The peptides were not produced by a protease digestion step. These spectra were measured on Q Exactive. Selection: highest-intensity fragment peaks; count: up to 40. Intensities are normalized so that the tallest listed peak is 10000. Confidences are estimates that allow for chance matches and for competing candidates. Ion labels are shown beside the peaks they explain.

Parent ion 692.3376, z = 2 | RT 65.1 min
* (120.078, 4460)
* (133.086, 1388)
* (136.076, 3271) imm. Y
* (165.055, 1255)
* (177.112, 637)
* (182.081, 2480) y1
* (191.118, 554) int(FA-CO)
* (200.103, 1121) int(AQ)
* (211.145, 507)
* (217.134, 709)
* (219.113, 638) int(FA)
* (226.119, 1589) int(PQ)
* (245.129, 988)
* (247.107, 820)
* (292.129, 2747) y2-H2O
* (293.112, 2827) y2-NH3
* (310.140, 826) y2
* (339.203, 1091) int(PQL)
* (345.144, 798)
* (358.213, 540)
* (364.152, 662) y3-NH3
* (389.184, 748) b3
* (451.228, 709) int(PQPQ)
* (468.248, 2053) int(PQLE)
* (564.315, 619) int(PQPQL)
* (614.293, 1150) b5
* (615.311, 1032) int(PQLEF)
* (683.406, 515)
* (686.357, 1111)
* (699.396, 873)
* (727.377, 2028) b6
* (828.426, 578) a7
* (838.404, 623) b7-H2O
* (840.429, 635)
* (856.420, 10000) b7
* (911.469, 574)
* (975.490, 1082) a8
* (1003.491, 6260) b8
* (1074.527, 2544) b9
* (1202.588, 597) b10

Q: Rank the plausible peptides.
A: {"YPQPQLEFAQY": "almost certain, 98%"}

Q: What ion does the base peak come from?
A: For m/z 856.420, the assignment is b7: the first 7 residues (YPQPQLE), charge 1+.